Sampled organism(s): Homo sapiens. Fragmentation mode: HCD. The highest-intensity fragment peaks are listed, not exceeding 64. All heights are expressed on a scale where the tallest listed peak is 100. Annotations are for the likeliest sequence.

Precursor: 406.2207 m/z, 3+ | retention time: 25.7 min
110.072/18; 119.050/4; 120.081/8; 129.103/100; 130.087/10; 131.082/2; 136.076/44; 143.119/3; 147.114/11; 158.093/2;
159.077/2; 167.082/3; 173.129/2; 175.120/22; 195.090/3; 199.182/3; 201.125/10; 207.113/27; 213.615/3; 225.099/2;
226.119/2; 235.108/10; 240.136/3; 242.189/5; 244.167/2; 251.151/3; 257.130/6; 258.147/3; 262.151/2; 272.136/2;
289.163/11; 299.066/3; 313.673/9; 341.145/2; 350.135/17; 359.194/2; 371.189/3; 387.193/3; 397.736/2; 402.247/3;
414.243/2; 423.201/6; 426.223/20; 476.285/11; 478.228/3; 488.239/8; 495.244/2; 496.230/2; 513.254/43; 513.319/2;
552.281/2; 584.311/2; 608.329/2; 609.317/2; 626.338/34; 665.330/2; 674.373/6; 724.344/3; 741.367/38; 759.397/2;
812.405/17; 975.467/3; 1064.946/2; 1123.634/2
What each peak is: imm. Y (136.076), y4 (513.254), y6 (741.367), y5 (626.338), internal YA-CO (207.113), y1 (175.120), y3 (426.223), imm. H (110.072), y7 (812.405), internal YAD (350.135), b4 (476.285), y2 (289.163), internal YA (235.108), internal LS (201.125), y5 2+ (313.673), y8 2+ (488.239), y4 2+ (257.130), b2 (242.189), y3 2+ (213.615), internal KYAD (478.228), y6 2+ (371.189), y8 (975.467), y6-NH3 (724.344), y5-H2O (608.329), y9 2+ (552.281), internal SH (225.099), y4-H2O (495.244), y2-NH3 (272.136), y1-NH3 (158.093), y4-NH3 (496.230), y5-NH3 (609.317), internal LS-CO (173.129)
Potential peptides:
  IKYADLSHNR, probability 99%
Modifications: none
Elemental formula: C53H85N17O16
Explained intensity: 65%
Bond coverage: 9 of 9
From protein: Arginine--tRNA ligase, cytoplasmic (RARS1, P54136)
Residues: 503-512
Taxon: Homo sapiens
Precursor neutral mass: 1215.640 Da
Residues whose order the peaks leave open: none